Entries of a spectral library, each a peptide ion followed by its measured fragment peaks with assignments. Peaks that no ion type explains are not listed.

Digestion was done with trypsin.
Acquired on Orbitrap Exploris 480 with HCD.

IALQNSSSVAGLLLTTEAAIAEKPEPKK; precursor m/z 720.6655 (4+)
* 129.103 : 40 <y1-H2O>
* 143.119 : 27 <internal VA-CO>
* 147.114 : 17 <y1>
* 157.134 : 13 <a2>
* 171.114 : 17 <internal VA>
* 185.130 : 24 <b2>
* 199.182 : 12 <internal LL-CO>
* 215.140 : 10 <internal LT>
* 226.158 : 12 <internal KP>
* 227.177 : 10 <internal LL>
* 242.152 : 17 <y4-H2O^2+>
* 284.201 : 11 <internal GLL>
* 372.263 : 14 <y3>
* 598.359 : 15 <y5>
* 655.870 : 11 <y12^2+>
* 656.371 : 13 <y12^2+ isotope>
* 706.401 : 38 <y13^2+>
* 726.458 : 10 <y6>
* 756.921 : 88 <y14^2+>
* 783.405 : 21 <b8-H2O>
* 801.420 : 14 <b8>
* 804.459 : 12 <y15-H2O^2+>
* 813.464 : 100 <y15^2+>
* 855.498 : 15 <y7>
* 870.007 : 48 <y16^2+>
* 882.465 : 15 <b9-H2O>
* 900.483 : 10 <b9>
* 926.541 : 45 <y8>
* 955.054 : 25 <y18^2+>
* 990.578 : 20 <y19^2+>
* 1010.520 : 23 <b11-H2O>
* 1028.545 : 47 <b11>
* 1110.653 : 26 <y10>
* 1141.623 : 17 <b12>
* 1181.701 : 11 <y11>
Probability correct: 98%

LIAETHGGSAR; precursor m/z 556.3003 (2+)
* 102.056 : 5 <imm(E)>
* 110.072 : 6 <imm(H)>
* 175.120 : 13 <y1>
* 199.182 : 64 <a2>
* 201.090 : 4 <internal AE>
* 227.177 : 27 <b2>
* 239.116 : 4 <internal TH>
* 292.652 : 12 <y6^2+>
* 298.215 : 11 <b3>
* 334.166 : 4 <y7-H2O^2+>
* 343.175 : 17 <y7^2+>
* 390.209 : 6 <y4>
* 398.690 : 6 <y8-H2O^2+>
* 407.698 : 7 <y8^2+>
* 434.211 : 10 <y9-H2O^2+>
* 443.216 : 61 <y9^2+>
* 447.234 : 32 <y5>
* 499.755 : 22 <y10^2+>
* 547.289 : 12 <prec-H2O^2+>
* 567.270 : 4 <y6-NH3>
* 584.293 : 34 <y6>
* 685.343 : 34 <y7>
* 814.384 : 28 <y8>
* 867.420 : 7 <y9-H2O>
* 868.406 : 5 <y9-NH3>
* 885.424 : 100 <y9>
* 998.512 : 5 <y10>
Probability correct: 99%

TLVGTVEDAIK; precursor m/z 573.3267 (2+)
* 129.103 : 3 <y1-H2O>
* 130.087 : 2 <y1-NH3>
* 147.114 : 4 <y1>
* 157.098 : 2 <internal VG>
* 185.166 : 2 <internal LV-CO>
* 187.145 : 100 <a2>
* 201.124 : 10 <internal TV>
* 213.161 : 2 <internal LV>
* 215.140 : 56 <b2>
* 229.120 : 6 <internal VE>
* 240.135 : 1 <internal VGT-H2O>
* 258.147 : 2 <internal VGT>
* 260.198 : 2 <y2>
* 314.209 : 3 <b3>
* 331.236 : 5 <y3>
* 407.719 : 3 <y8-H2O^2+>
* 446.263 : 6 <y4>
* 457.256 : 8 <y9-H2O^2+>
* 564.320 : 2 <prec-H2O^2+>
* 575.307 : 9 <y5>
* 674.376 : 9 <y6>
* 757.413 : 1 <y7-H2O>
* 775.424 : 9 <y7>
* 814.432 : 7 <y8-H2O>
* 832.446 : 60 <y8>
* 913.505 : 7 <y9-H2O>
* 931.514 : 61 <y9>
Probability correct: 99%

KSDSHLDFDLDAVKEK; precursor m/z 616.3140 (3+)
* 110.072 : 18 <imm(H)>
* 120.082 : 16 <imm(F)>
* 129.103 : 100 <y1-H2O>
* 130.086 : 9 <y1-NH3>
* 147.114 : 18 <y1>
* 201.123 : 9 <internal LD-CO>
* 229.119 : 7 <internal LD>
* 258.146 : 16 <y2-H2O>
* 276.157 : 15 <y2>
* 278.129 : 9 <b5^2+>
* 383.675 : 26 <b7-NH3^2+>
* 392.187 : 35 <b7^2+>
* 401.738 : 8 <y7^2+>
* 404.254 : 22 <y3>
* 427.155 : 9 <internal SDSH>
* 503.317 : 12 <y4>
* 514.233 : 7 <b9-H2O^2+>
* 514.726 : 20 <b9-NH3^2+>
* 523.236 : 45 <b9^2+>
* 538.231 : 10 <b5-NH3>
* 555.255 : 34 <b5>
* 574.358 : 28 <y5>
* 579.776 : 8 <b10^2+>
* 610.302 : 10 <prec-H2O^3+>
* 610.639 : 30 <prec-NH3^3+>
* 628.771 : 7 <b11-NH3^2+>
* 637.292 : 18 <b11^2+>
* 672.804 : 11 <b12^2+>
* 689.386 : 42 <y6>
* 758.878 : 7 <y13^2+>
* 783.360 : 14 <b7>
* 850.917 : 13 <b15^2+>
* 851.406 : 9 <y15-NH3^2+>
* 859.918 : 32 <y15^2+>
* 860.421 : 41 <y15^2+ isotope>
* 1045.456 : 12 <b9>
* 1064.570 : 16 <y9>
* 1179.586 : 21 <y10>
Probability correct: 99%